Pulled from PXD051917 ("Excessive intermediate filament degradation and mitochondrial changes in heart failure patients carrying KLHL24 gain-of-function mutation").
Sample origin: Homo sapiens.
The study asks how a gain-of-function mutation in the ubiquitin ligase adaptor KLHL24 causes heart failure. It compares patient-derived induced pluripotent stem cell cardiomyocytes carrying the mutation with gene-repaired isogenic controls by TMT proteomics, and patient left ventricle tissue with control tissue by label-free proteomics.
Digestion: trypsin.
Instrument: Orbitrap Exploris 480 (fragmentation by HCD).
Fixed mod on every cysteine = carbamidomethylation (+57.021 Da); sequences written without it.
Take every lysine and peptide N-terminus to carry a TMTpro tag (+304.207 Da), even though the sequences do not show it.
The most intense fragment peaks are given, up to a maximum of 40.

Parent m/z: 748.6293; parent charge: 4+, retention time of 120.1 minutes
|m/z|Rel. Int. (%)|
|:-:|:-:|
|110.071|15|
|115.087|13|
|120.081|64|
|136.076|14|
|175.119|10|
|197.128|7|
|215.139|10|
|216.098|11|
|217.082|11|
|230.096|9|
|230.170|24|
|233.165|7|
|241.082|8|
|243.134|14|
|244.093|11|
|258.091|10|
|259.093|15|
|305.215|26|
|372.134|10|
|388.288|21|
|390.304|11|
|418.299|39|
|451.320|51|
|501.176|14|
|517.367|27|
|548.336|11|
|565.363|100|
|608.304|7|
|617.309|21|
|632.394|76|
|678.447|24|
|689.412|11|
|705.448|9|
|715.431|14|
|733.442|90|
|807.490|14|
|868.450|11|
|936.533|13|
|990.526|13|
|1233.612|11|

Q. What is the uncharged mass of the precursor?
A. Take the m/z, subtract 1.00728, multiply what remains by 4, and you get 2990.488 Da.

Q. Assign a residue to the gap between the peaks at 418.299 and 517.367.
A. Delta = 99.068; match: valine (V) (residue mass 99.068).

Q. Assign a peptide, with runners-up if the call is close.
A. IVDTPCNEMNTDTFLEEINK
ID confidence: 99%
Could also be: n/a

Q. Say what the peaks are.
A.
120.081	imm F
215.139	LE-CO internal
216.098	NT internal
217.082	DT internal
230.096	PC-CO internal
241.082	EE-H2O internal
243.134	LE internal
244.093	NE internal
258.091	PC internal
259.093	EE internal
305.215	intact tag
372.134	PCN internal
390.304	a1
418.299	b1
451.320	y1
501.176	PCNE internal
517.367	b2
548.336	y2-NH3
565.363	y2
632.394	b3
678.447	y3
705.448	a4
715.431	b4-H2O
733.442	b4
807.490	y4
936.533	y5
990.526	b6
1233.612	b8

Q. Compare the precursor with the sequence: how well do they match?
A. The theoretical m/z is 748.6288, which gives an error of +0.6 ppm.

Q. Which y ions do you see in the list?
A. y1, y2, y3, y4 and y5.